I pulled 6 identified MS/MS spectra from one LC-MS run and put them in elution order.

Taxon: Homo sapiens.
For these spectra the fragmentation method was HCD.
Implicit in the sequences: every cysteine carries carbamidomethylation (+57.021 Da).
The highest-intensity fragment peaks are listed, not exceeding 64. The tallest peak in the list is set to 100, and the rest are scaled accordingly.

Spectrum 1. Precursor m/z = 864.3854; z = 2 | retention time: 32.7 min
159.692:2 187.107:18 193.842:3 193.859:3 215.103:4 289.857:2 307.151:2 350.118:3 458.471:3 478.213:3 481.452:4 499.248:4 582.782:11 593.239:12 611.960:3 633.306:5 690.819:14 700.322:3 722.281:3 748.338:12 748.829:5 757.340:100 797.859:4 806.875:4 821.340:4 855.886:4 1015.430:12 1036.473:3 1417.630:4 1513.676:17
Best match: DVPSSNIGHVEDKTDD
Confidence: confident, 99%
Molecular formula: C70H110N20O31; Explained intensity: 73%; Cleavages seen: 7 of 15
Peak identities: 350.118 [y(3)+], 478.213 [y(4)+], 593.239 [y(5)+], 722.281 [y(6)+], 1015.430 [y(9)+], 1513.676 [y(14)+], 757.340 [y(14)++], 806.875 [y(15)++], 215.103 [b(2)+], 748.338 [y(14)-H2O++], 748.829 [y(14)-NH3++], 187.107 [a(2)+], 499.248 [PSSNI internal]

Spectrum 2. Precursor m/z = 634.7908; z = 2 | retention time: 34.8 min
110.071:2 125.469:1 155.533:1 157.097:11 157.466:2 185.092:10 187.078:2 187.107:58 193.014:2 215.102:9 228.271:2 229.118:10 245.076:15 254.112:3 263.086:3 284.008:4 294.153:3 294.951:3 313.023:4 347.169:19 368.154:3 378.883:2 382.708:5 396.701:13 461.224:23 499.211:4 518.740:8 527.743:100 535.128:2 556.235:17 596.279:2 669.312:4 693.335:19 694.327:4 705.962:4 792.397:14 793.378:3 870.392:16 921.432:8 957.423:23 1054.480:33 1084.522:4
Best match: DVPSSNIGHVED
Confidence: confident, 99%
Molecular formula: C52H81N15O22; Explained intensity: 69%; Cleavages seen: 7 of 11
Peak identities: 263.086 [y(2)+], 499.211 [y(4)+], 556.235 [y(5)+], 669.312 [y(6)+], 870.392 [y(8)+], 957.423 [y(9)+], 1054.480 [y(10)+], 527.743 [y(10)++], 215.102 [b(2)+], 245.076 [y(2)-H2O+], 518.740 [y(10)-H2O++], 187.107 [a(2)+], 157.097 [PS-CO internal], 185.092 [PS internal], 229.118 [VE internal], 294.153 [GHV internal], 110.071 [imm. H]

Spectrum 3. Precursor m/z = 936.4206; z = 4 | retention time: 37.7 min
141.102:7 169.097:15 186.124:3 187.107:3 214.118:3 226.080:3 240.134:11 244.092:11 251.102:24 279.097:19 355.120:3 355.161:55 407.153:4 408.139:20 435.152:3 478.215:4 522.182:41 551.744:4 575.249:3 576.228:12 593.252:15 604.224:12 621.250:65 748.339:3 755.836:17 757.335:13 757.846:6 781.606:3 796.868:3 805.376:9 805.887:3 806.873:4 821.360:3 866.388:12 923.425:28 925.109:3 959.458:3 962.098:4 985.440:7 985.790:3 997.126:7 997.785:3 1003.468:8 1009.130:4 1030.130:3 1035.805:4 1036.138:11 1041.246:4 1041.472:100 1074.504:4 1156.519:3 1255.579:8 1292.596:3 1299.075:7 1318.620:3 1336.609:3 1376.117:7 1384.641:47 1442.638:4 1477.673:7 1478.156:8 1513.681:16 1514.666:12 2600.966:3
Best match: DYENVPAADPSGSQQQAEKDVPSSNIGHVEDKTDD
Confidence: fairly confident, 90%
Molecular formula: C154H236N44O65; Explained intensity: 76%; Cleavages seen: 14 of 34
Peak identities: 478.215 [y(4)+], 593.252 [y(5)+], 821.360 [y(7)+], 1513.681 [y(14)+], 757.335 [y(14)++], 806.873 [y(15)++], 1156.519 [y(21)++], 1292.596 [y(24)++], 1384.641 [y(26)++], 923.425 [y(26)+++], 1477.673 [y(28)++], 985.440 [y(28)+++], 1009.130 [y(29)+++], 1041.472 [y(30)+++], 1074.504 [y(31)+++], 279.097 [b(2)+], 408.139 [b(3)+], 522.182 [b(4)+], 621.250 [b(5)+], 748.339 [y(14)-H2O++], 1255.579 [y(23)-NH3++], 1376.117 [y(26)-NH3++], 604.224 [b(5)-NH3+], 1299.075 [b(25)-H2O++], 251.102 [a(2)+], 141.102 [PA-CO internal], 169.097 [PA internal], 186.124 [NV-CO internal], 214.118 [NV internal], 240.134 [PAA internal], 244.092 [EN internal], 355.161 [PAAD internal]

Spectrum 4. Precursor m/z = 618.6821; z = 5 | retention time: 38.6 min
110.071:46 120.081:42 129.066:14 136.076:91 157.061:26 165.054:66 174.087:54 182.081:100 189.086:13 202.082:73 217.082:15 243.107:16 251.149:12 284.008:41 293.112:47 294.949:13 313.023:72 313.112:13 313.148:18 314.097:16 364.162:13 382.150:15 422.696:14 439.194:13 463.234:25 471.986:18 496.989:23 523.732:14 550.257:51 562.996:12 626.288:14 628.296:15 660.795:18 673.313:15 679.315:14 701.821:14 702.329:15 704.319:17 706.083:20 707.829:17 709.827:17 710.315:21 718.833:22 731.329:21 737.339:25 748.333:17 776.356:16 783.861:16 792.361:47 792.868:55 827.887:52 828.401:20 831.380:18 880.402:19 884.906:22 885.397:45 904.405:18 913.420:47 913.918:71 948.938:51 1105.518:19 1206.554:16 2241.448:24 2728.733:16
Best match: NSESPEHVPSQAGNAFQEHTAHIHATEY picked at isotope +1
Confidence: fairly confident, 90%
Molecular formula: C132H190N40O47; Explained intensity: 59%; Cleavages seen: 8 of 27
Peak identities: 182.081 [y(1)+], 718.833 [y(12)++], 792.361 [y(13)++], 827.887 [y(14)++], 884.906 [y(15)++], 913.420 [y(16)++], 948.938 [y(17)++], 202.082 [b(2)+], 660.795 [b(13)++], 293.112 [y(2)-H2O+], 709.827 [y(12)-H2O++], 710.315 [y(12)-NH3++], 783.861 [y(13)-NH3++], 904.405 [y(16)-H2O++], 313.112 [b(3)-H2O+], 314.097 [b(3)-NH3+], 382.150 [b(7)-H2O++], 523.732 [b(10)-H2O++], 174.087 [a(2)+], 129.066 [AG internal], 189.086 [SE-CO internal], 217.082 [SE internal], 243.107 [AGN internal], 251.149 [HI internal], 364.162 [PEH internal], 439.194 [EHTA internal], 463.234 [PEHV internal], 110.071 [imm. H], 120.081 [imm. F], 136.076 [imm. Y], 792.868 [y(13)++ iso1], 913.918 [y(16)++ iso1]

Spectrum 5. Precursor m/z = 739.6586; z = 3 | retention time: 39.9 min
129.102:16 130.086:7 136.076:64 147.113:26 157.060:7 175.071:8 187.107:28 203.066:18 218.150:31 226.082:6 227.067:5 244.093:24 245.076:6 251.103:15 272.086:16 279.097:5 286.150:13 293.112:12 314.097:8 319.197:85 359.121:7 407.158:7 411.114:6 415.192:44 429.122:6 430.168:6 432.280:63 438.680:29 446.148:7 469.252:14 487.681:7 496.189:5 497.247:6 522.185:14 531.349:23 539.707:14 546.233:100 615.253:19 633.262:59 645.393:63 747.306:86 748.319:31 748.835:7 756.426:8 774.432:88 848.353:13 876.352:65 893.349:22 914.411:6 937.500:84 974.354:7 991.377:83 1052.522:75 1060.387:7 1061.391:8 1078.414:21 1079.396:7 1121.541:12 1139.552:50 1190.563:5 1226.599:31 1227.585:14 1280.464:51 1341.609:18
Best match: REEMSNEDSSDYENVLTAK
Confidence: confident, 99%
Molecular formula: C89H141N25O39S; Explained intensity: 92%; Cleavages seen: 17 of 18
Peak identities: 147.113 [y(1)+], 218.150 [y(2)+], 319.197 [y(3)+], 432.280 [y(4)+], 531.349 [y(5)+], 645.393 [y(6)+], 774.432 [y(7)+], 937.500 [y(8)+], 469.252 [y(8)++], 1052.522 [y(9)+], 1139.552 [y(10)+], 1226.599 [y(11)+], 1341.609 [y(12)+], 286.150 [b(2)+], 415.192 [b(3)+], 546.233 [b(4)+], 633.262 [b(5)+], 747.306 [b(6)+], 876.352 [b(7)+], 438.680 [b(7)++], 991.377 [b(8)+], 496.189 [b(8)++], 1078.414 [b(9)+], 539.707 [b(9)++], 1280.464 [b(11)+], 893.349 [b(15)++], 129.102 [y(1)-H2O+], 130.086 [y(1)-NH3+], 756.426 [y(7)-H2O+], 1121.541 [y(10)-H2O+], 615.253 [b(5)-H2O+], 430.168 [b(7)-NH3++], 974.354 [b(8)-NH3+], 487.681 [b(8)-NH3++], 1060.387 [b(9)-H2O+], 1061.391 [b(9)-NH3+], 848.353 [a(7)+], 157.060 [SS-H2O internal], 175.071 [SS internal], 203.066 [DS internal], 226.082 [NE-H2O internal], 227.067 [ED-H2O internal], 244.093 [NE internal], 245.076 [ED internal], 251.103 [DY-CO internal], 279.097 [DY internal], 293.112 [YE internal], 359.121 [NED internal], 407.158 [YEN internal], 446.148 [SNED internal], 522.185 [DYEN internal], 136.076 [imm. Y]

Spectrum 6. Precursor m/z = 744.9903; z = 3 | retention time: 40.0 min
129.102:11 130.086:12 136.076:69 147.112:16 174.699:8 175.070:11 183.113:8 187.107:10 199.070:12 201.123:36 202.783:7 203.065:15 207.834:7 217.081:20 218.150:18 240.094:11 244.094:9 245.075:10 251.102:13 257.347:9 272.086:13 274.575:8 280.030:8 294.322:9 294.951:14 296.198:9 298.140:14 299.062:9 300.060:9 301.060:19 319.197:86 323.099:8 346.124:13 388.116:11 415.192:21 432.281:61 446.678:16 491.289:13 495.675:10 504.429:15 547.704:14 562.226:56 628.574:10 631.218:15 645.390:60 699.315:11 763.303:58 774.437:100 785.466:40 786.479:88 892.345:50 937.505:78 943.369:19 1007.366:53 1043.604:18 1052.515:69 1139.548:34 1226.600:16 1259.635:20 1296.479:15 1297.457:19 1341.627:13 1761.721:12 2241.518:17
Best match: REEM(+15.99)SNEDSSDYENVLTAK
Confidence: confident, 99%
Molecular formula: C89H141N25O40S; Explained intensity: 68%; Cleavages seen: 14 of 18
Peak identities: 147.112 [y(1)+], 218.150 [y(2)+], 319.197 [y(3)+], 432.281 [y(4)+], 645.390 [y(6)+], 774.437 [y(7)+], 937.505 [y(8)+], 1052.515 [y(9)+], 1139.548 [y(10)+], 1226.600 [y(11)+], 1341.627 [y(12)+], 415.192 [b(3)+], 562.226 [b(4)+], 763.303 [b(6)+], 892.345 [b(7)+], 446.678 [b(7)++], 1007.366 [b(8)+], 547.704 [b(9)++], 1296.479 [b(11)+], 129.102 [y(1)-H2O+], 130.086 [y(1)-NH3+], 201.123 [y(2)-NH3+], 943.369 [b(8)-CH4SO+], 495.675 [b(8)-NH3++], 175.070 [SS internal], 203.065 [DS internal], 217.081 [ED-CO internal], 244.094 [NE internal], 245.075 [ED internal], 136.076 [imm. Y]